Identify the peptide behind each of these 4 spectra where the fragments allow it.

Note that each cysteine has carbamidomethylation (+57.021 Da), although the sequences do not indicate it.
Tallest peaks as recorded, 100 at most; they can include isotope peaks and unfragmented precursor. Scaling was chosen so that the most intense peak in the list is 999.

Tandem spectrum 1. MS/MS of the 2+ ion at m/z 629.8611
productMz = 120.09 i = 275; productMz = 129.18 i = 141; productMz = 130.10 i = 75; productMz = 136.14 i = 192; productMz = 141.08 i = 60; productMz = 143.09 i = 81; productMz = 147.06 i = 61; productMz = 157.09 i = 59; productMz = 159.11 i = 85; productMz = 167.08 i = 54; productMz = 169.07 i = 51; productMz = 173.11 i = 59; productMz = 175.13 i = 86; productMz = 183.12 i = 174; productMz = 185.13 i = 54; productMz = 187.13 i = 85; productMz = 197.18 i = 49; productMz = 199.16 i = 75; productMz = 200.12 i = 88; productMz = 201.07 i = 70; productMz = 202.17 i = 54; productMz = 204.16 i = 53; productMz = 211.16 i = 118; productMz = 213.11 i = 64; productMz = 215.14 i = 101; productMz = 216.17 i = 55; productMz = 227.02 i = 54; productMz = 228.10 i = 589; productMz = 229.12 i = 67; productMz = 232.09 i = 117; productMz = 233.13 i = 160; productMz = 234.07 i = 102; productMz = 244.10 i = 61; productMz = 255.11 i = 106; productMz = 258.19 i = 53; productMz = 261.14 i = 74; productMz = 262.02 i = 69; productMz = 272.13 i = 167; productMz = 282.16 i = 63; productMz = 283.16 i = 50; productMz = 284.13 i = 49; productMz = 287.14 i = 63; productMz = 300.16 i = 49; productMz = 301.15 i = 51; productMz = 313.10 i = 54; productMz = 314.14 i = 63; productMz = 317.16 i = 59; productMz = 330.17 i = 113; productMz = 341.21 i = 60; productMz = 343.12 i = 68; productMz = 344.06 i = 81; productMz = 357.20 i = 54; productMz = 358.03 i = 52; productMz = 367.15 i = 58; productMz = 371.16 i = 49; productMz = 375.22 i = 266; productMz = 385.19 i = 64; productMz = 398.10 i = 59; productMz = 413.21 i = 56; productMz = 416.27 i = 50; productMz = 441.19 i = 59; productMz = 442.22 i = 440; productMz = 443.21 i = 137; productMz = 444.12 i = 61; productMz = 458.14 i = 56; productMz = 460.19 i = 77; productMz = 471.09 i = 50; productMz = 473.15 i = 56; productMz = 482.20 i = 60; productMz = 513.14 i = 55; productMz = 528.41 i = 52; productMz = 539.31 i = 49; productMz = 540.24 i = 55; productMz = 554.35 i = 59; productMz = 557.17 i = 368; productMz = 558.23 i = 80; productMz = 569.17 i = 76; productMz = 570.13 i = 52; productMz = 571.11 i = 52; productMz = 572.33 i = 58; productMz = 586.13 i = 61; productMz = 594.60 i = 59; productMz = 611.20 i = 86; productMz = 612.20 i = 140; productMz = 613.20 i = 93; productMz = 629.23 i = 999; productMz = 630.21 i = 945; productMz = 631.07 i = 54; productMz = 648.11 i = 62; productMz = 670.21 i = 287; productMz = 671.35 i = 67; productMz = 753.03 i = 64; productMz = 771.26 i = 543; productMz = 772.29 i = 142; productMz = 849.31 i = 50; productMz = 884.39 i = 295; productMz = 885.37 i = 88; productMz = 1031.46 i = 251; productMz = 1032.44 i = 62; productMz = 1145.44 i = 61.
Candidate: LNFLTLN[+0.9840]GIPR
Estimated probability: 99%
Peaks accounted for:
* 120.09 = F immonium
* 175.13 = y1
* 200.12 = a2
* 228.10 = b2
* 272.13 = y2
* 357.20 = b3-H2O
* 367.15 = y3-H2O
* 375.22 = b3
* 385.19 = y3
* 442.22 = y4
* 443.21 = y4 M+1
* 460.19 = a4
* 471.09 = b4-NH3
* 557.17 = y5
* 558.23 = y5 M+1
* 571.11 = b5-H2O
* 670.21 = y6
* 671.35 = y6 M+1
* 771.26 = y7
* 772.29 = y7 M+1
* 884.39 = y8
* 885.37 = y8 M+1
* 1031.46 = y9
* 1032.44 = y9 M+1
* 1145.44 = y10

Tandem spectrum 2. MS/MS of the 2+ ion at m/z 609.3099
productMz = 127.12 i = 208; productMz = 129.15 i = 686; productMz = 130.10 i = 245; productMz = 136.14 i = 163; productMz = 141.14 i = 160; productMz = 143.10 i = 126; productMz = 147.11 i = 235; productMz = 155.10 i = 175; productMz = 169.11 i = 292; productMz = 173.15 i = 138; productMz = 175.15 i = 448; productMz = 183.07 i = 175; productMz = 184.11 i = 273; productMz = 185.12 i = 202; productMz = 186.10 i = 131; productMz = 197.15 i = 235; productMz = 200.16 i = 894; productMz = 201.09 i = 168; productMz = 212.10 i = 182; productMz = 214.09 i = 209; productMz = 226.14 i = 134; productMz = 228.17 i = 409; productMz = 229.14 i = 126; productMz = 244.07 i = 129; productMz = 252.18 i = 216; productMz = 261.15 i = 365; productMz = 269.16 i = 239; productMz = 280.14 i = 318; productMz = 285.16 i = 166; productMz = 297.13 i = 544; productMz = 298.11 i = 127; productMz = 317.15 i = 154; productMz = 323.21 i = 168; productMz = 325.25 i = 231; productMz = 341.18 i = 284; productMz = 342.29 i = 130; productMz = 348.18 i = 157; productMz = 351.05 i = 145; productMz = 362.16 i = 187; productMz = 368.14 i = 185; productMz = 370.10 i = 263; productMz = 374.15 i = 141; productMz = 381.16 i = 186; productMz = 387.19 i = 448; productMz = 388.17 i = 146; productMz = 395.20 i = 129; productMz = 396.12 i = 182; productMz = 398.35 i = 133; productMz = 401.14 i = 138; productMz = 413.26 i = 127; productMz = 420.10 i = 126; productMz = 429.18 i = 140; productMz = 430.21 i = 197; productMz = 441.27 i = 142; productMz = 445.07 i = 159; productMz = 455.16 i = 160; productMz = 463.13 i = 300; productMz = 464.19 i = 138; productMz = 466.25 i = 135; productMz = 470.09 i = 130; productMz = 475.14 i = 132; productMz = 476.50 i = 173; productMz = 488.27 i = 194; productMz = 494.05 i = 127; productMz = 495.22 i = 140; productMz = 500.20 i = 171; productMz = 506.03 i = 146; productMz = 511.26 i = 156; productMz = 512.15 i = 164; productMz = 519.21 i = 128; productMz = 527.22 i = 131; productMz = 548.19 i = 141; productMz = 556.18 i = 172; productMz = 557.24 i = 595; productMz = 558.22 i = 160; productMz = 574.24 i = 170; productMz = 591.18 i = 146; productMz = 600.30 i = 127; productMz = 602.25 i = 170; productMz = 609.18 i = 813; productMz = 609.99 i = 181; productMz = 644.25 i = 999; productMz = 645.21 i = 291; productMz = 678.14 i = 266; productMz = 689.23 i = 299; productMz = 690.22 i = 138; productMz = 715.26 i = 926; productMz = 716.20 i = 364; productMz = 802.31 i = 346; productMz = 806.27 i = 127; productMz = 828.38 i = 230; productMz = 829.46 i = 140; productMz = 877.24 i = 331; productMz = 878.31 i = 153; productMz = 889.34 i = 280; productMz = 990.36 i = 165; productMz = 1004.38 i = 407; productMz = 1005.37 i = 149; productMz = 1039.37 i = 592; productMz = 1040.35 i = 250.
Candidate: unknown

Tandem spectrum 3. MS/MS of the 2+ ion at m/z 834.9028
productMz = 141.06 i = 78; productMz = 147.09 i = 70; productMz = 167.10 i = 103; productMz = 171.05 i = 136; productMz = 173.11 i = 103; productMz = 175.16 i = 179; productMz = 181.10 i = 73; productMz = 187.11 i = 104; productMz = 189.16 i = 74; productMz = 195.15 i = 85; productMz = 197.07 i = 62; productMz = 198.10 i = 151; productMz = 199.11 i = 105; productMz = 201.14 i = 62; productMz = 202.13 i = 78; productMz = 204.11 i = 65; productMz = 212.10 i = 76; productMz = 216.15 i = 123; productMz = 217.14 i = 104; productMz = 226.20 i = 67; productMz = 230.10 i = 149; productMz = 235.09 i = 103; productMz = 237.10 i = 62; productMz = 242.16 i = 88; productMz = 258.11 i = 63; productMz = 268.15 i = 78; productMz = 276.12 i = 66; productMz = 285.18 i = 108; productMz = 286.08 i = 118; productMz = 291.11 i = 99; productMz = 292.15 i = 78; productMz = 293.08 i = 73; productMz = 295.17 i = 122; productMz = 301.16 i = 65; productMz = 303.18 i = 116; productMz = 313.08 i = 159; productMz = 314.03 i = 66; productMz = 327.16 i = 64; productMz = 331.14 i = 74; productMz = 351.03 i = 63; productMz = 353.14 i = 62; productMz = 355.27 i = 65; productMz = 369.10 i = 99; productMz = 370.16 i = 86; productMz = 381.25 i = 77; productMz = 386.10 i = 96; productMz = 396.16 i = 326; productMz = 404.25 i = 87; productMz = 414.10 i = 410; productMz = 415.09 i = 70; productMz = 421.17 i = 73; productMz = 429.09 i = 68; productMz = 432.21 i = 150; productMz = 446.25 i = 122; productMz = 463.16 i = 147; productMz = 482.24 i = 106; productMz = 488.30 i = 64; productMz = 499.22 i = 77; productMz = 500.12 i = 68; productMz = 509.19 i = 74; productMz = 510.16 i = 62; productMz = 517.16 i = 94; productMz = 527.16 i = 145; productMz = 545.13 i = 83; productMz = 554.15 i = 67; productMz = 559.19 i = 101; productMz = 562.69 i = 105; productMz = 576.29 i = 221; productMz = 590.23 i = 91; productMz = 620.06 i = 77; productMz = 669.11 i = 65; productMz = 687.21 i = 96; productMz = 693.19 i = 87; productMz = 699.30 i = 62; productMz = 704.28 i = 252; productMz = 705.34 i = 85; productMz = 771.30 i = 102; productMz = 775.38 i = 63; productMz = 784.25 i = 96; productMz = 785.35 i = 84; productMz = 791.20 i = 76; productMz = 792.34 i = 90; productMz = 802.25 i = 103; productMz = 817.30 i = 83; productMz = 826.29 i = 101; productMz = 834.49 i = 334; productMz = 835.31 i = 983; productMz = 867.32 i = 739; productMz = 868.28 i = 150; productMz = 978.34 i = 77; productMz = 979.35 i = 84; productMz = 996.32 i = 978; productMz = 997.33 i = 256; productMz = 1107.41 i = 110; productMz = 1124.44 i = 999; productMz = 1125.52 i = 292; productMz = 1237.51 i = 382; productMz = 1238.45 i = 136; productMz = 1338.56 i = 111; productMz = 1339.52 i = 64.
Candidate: ESNTLKEYQLCQR
Estimated probability: 99%
Peaks accounted for:
* 175.16 = y1
* 189.16 = a2
* 285.18 = y2-H2O
* 286.08 = y2-NH3
* 303.18 = y2
* 313.08 = b3-H2O
* 331.14 = b3
* 404.25 = a4
* 414.10 = b4-H2O
* 432.21 = b4
* 463.16 = y3
* 517.16 = a5
* 527.16 = b5-H2O
* 545.13 = b5
* 559.19 = y4-NH3
* 562.69 = y8(2+)
* 576.29 = y4
* 687.21 = y5-NH3
* 704.28 = y5
* 705.34 = y5 M+1
* 784.25 = b7-H2O
* 802.25 = b7
* 867.32 = y6
* 868.28 = y6 M+1
* 978.34 = y7-H2O
* 979.35 = y7-NH3
* 996.32 = y7
* 997.33 = y7 M+1
* 1107.41 = y8-NH3
* 1124.44 = y8
* 1125.52 = y8 M+1
* 1237.51 = y9
* 1238.45 = y9 M+1
* 1338.56 = y10
* 1339.52 = y10 M+1

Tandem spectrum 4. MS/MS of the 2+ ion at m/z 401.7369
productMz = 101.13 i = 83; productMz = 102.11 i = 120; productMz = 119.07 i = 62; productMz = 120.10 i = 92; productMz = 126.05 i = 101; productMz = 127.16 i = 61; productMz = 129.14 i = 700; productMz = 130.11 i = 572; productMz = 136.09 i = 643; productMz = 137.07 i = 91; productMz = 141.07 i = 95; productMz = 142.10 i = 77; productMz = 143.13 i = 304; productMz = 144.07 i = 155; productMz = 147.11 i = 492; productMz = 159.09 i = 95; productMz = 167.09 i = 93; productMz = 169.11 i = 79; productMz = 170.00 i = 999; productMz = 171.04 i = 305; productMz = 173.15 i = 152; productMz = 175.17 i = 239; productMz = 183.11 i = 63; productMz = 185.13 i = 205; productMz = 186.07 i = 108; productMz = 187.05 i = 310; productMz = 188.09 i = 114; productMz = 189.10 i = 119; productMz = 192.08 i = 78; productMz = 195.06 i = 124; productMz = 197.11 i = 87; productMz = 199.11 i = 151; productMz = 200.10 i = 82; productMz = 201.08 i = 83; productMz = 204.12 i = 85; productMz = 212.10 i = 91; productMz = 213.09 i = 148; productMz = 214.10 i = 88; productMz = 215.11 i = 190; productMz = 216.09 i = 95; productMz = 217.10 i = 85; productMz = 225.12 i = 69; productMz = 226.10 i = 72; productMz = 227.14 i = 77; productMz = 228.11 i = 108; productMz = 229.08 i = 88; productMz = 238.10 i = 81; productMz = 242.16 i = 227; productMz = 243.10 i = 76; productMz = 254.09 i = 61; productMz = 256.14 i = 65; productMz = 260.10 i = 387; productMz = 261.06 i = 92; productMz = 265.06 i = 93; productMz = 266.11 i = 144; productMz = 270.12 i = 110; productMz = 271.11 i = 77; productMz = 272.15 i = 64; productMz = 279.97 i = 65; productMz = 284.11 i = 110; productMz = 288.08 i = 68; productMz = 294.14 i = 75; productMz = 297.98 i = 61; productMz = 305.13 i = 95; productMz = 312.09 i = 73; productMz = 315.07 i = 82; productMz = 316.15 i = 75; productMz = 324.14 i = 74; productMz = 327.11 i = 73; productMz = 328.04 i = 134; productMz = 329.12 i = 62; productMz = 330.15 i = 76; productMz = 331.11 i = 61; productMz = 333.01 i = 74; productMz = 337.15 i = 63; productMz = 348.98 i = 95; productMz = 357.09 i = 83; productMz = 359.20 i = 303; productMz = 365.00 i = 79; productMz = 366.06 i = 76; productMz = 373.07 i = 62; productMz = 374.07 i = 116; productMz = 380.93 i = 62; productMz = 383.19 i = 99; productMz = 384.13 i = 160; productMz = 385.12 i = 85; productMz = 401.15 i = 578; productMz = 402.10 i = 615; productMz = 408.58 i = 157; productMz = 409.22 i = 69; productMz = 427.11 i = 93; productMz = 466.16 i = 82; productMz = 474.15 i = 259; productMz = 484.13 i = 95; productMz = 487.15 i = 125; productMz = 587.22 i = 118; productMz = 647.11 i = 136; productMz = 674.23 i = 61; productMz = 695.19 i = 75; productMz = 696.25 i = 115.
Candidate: ASGLN[+0.9840]VIK
Estimated probability: 99%
Peaks accounted for:
* 129.14 = y1-H2O
* 141.07 = b2-H2O
* 147.11 = y1
* 159.09 = b2
* 242.16 = y2-H2O
* 260.10 = y2
* 359.20 = y3
* 427.11 = b5-NH3
* 474.15 = y4
* 587.22 = y5

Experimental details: The material is from Plasmodium berghei anka. Fragments were measured at unit resolution, so match them within 0.5 m/z.